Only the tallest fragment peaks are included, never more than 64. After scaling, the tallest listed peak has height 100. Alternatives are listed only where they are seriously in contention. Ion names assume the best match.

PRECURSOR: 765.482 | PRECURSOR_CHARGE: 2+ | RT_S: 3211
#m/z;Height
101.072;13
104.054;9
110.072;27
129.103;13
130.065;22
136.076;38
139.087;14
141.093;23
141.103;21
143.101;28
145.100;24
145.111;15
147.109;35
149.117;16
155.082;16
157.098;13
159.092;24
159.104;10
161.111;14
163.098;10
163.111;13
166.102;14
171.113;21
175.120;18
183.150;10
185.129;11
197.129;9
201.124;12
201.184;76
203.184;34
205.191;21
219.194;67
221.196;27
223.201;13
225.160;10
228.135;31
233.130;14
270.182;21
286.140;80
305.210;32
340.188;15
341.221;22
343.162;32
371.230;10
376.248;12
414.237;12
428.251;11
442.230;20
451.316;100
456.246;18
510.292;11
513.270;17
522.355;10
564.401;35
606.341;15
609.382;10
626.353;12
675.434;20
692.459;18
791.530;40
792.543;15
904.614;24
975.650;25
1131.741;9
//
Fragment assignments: 451.316 (y1 +K[+304.2054]); 564.401 (y2 +I); 692.459 (y3 +Q); 791.530 (y4 +V); 904.614 (y5 +I); 975.650 (y6 +A); 1131.741 (y8 +GV); 171.113 (b2 +IG); 286.140 (b3 +D); 456.246 (b5 +LG); 626.353 (b7 +VA); 675.434 (y3-NH3); 428.251 (a5); 228.135 (int(GVA)); 270.182 (int(LGV)); 341.221 (int(IVQ)); 343.162 (int(GDLG)); 101.072 (imm(Q))
Possible identities:
* IGDLGVAIVQIK[+304.2054] (99%)
Matched intensity: 37%; Bond coverage: 10 of 11; Neutral mass: 1528.949 Da

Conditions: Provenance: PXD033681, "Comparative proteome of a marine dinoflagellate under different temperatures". Source organism: Prorocentrum donghaiense. Sample conditions: material: cells; medium: K medium in filtered seawater (30 psu); itraq mix: 19, 22, 25 and 28 °C, two biological replicates each. The protease here was trypsin. Data were collected with HCD fragmentation on Q Exactive.